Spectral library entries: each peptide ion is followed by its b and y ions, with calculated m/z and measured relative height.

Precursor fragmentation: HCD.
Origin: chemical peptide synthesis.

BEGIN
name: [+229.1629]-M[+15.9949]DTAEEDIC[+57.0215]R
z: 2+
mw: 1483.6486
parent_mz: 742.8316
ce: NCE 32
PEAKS
175.119/27 = y1
335.150/3 = y2
377.206/7 = b1
448.234/100 = y3
492.233/13 = b2
563.261/17 = y4
664.317/3 = b4
692.303/17 = y5
793.360/10 = b5
892.383/17 = y7
922.403/7 = b6
993.431/43 = y8
1037.429/37 = b7
1108.458/20 = y9
1150.514/7 = b8
1310.544/3 = b9
END

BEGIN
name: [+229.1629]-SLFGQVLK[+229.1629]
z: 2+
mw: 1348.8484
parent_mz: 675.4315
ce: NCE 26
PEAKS
317.202/46 = b1
376.276/92 = y1
430.286/80 = b2
489.360/72 = y2
577.355/84 = b3
588.428/43 = y3
634.376/22 = b4
716.487/19 = y4
762.435/51 = b5
773.508/100 = y5
861.503/71 = b6
920.577/88 = y6
974.587/81 = b7
1033.661/48 = y7
END

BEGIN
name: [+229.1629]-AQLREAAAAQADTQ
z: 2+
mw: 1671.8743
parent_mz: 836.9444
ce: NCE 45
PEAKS
147.076/44 = y1
248.124/18 = y2
301.207/48 = b1
429.266/100 = b2
485.288/42 = b7++
520.806/55 = b8++
556.325/42 = b9++
620.354/35 = b10++
655.873/8 = b11++
698.451/14 = b4
713.386/31 = b12++
827.494/7 = b5
898.531/9 = b6
969.568/20 = b7
1040.605/22 = b8
1111.642/27 = b9
END

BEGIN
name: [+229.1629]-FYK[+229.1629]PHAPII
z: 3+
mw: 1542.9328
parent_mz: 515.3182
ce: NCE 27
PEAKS
132.102/1 = y1
245.186/2 = y2
342.239/28 = y3
413.276/6 = y4
449.284/8 = b3++
497.810/3 = b4++
566.339/40 = b5++
601.858/100 = b6++
647.388/1 = y6
706.926/4 = b8++
END

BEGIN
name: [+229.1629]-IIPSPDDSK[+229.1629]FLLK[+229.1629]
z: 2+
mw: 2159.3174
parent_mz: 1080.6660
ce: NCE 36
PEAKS
343.254/100 = b1
376.276/22 = y1
456.338/99 = b2
489.360/4 = y2
597.405/16 = y6++
640.423/7 = b4
654.918/13 = y7++
749.512/4 = y4
760.958/7 = y9++
852.503/7 = b6
853.000/48 = y11++
893.032/7 = b12++
909.542/26 = y12++
967.530/14 = b7
1193.802/26 = y6
1308.829/6 = y7
1520.909/12 = y9
1704.994/54 = y11
1818.078/5 = y12
END

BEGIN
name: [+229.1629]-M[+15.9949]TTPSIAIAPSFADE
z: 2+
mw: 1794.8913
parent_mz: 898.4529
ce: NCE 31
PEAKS
148.060/4 = y1
263.087/17 = y2
377.206/5 = b1
478.253/4 = b2
481.193/12 = y4
568.225/3 = y5
579.301/34 = b3
665.278/100 = y6
736.315/34 = y7
763.386/12 = b5
876.470/23 = b6
947.507/49 = b7
1060.591/43 = b8
1131.628/50 = b9
END